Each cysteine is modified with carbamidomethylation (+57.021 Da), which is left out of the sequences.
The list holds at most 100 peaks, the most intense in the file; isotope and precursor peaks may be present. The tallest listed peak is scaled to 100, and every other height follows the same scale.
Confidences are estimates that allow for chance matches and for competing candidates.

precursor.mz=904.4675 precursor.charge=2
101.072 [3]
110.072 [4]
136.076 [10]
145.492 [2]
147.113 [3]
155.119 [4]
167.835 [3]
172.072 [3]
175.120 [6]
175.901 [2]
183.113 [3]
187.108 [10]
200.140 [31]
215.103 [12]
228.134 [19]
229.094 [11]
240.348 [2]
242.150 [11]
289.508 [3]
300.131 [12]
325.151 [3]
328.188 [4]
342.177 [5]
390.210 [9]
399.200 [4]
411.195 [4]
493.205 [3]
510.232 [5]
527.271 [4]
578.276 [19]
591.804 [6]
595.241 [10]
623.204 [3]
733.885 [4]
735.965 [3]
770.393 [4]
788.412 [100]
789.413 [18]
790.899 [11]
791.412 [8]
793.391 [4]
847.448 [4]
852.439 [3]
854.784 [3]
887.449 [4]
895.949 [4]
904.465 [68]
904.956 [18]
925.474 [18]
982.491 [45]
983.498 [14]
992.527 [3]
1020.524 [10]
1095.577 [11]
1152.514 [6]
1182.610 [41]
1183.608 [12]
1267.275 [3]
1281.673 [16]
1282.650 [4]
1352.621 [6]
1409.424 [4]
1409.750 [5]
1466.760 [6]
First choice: NINGGAVSLGHPIGMSGAR (confidence 99%)
Formula: C75H126N26O24S; Calculated mass: 1806.9159 Da; Precursor error: +2.5 ppm; Intensity explained: 78%; Backbone bonds with an ion: 13 of 18; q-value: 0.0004; Protein's organism: Homo sapiens; Order not fixed by the main ion series: G5-A6, P12-I13, G14-M15, S16-A18
Assignments: 175.120 (y1); 390.210 (y4); 578.276 (y6); 788.412 (y8); 925.474 (y9); 982.491 (y10); 1095.577 (y11); 1182.610 (y12); 591.804 (y12++); 1281.673 (y13); 1409.750 (y15); 1466.760 (y16); 733.885 (y16++); 790.899 (y17++); 847.448 (y18++); 228.134 (b2); 342.177 (b3); 399.200 (b4); 1020.524 (b11); 770.393 (y8-H2O); 325.151 (b3-NH3); 510.232 (b6-NH3); 200.140 (a2); 992.527 (a11); 895.949 (parent-NH3++); 904.465 (parent++); 172.072 (NG internal); 187.108 (VS internal); 229.094 (NGG internal); 300.131 (NGGA internal); 110.072 (imm(H)); 789.413 (y8 isotope); 983.498 (y10 isotope); 1183.608 (y12 isotope)

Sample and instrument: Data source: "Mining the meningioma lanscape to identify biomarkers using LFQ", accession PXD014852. Organism: Homo sapiens. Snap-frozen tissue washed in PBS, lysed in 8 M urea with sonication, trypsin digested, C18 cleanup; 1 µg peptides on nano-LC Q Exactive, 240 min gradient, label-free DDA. Sample details: material: brain tumor tissue; clinical group: meningioma. Proteolysis: trypsin. The spectra come from Q Exactive, and fragmentation was by HCD.